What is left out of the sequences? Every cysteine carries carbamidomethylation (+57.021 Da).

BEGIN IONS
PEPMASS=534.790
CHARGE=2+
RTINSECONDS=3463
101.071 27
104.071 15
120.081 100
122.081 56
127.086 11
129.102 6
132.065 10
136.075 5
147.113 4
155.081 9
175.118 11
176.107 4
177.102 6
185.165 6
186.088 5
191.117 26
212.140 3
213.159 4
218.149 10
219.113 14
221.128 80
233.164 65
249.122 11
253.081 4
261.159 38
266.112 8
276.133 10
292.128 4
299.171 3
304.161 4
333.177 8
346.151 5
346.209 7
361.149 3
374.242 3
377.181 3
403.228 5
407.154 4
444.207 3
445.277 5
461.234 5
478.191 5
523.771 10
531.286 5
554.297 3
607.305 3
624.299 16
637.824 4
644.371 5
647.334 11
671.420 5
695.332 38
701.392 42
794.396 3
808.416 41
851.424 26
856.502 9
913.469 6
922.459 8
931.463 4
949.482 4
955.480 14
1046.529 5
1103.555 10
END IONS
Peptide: IFIAYQDAK (confident, 99%)
Molecular formula: C51H77N11O14
Calculated monoisotopic mass: 1067.5651 Da
Share of listed intensity explained: 49%
Cleavages seen: 8 of 8
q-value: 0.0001
Stretches of unproven order: none
Annotation: 147.113 y1; 218.149 y2; 333.177 y3; 461.234 y4; 624.299 y5; 695.332 y6; 808.416 y7; 955.480 y8; 261.159 b2; 374.242 b3; 445.277 b4; 851.424 b7; 922.459 b8; 129.102 y1-H2O; 444.207 y4-NH3; 233.164 a2; 292.128 internal-YQ; 407.154 internal-YQD; 478.191 internal-AYQD; 101.071 imm. Q; 120.081 imm. F; 136.075 imm. Y
Probably co-isolated: FAGFSDVGAAK, charge 2, m/z 535.27; its peaks: 219.113 b2; 276.133 b3; 346.209 y4; 647.334 y7; 794.396 y8

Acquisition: Species of origin: Marchantia polymorpha. Experimental condition: run type: fraction series; material: thallus with rhizoids; pooled conditions: Tak-1, Tak-2, Mpfer-1, Mpmri-1; extract: strong cation exchange fractionation; fraction: SCX fraction 7. The proteins underwent trypsin digestion. Spectra were acquired by HCD fragmentation; the instrument was Q Exactive Plus.